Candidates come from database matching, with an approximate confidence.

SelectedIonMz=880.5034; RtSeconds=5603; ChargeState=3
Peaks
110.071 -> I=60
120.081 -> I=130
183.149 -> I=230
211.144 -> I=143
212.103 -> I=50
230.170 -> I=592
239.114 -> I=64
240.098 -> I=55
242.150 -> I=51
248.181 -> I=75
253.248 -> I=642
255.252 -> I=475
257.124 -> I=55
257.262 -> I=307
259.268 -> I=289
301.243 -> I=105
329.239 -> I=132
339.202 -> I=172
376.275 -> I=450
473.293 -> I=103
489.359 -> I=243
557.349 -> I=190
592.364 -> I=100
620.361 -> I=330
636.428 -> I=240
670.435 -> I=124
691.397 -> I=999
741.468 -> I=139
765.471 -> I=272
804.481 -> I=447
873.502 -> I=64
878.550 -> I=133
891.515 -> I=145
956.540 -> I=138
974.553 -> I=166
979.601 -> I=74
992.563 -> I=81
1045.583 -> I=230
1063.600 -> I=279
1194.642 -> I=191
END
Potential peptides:
1. [TMT6plex]-VSGFALSTAMPIQQTIEFLK[TMT6plex] 99%
Modified residues: a TMT 6/10/11-plex tag on the N-terminus and a TMT 6/10/11-plex tag on K20; Molecular formula: C116[13C]8H201N25[15N]2O33S; Calculated mass: 2638.4810 Da; Explained intensity: 70%; Bond coverage: 15 of 19; Protein's organism: Pisum sativum; Observed mass: 2638.488 Da
What each peak is:
120.081	immonium F
183.149	int PI-CO
211.144	int PI
230.170	cleaved tag
242.150	int IQ
257.124	int QQ
301.243	a1
329.239	b1
339.202	int PIQ
376.275	y1
473.293	b3
489.359	y2
592.364	a4
620.361	b4
636.428	y3
691.397	b5
765.471	y4
804.481	b6
873.502	b7-H2O
878.550	y5
891.515	b7
974.553	b8-H2O
979.601	y6
992.563	b8
1045.583	b9-H2O
1063.600	b9
1194.642	b10

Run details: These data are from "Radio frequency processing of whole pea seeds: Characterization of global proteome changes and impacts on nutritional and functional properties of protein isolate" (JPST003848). The sample was prepared from Lathyrus oleraceus subsp. oleraceus. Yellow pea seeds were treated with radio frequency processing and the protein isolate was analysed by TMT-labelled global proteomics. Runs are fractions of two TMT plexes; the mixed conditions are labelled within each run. Experimental condition: material: seed protein isolate. The protease used was trypsin. The instrument used was Q Exactive.